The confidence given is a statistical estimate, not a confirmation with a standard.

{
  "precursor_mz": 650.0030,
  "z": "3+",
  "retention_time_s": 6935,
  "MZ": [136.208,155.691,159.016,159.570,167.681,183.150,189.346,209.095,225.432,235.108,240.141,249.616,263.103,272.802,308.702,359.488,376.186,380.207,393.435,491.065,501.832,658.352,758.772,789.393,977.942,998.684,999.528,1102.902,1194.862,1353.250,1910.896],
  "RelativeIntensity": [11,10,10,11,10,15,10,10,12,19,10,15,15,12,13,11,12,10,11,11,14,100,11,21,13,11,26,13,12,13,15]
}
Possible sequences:
- DFLMETLVPLMPSLGER [0.90]
Mods: none
Matched intensity: 39%
Cleavages seen: 5 of 16
Neutral mass: 1946.987 Da
Stretches of unproven order: D1-F2, M4-V8, P9-L10, P12-R17
Fragment ions:
235.108 a2
263.103 b2
376.186 b3
658.352 y6
789.393 y7
999.528 y9

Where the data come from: The proteins were cleaved with trypsin. Note that the instrument was Q Exactive.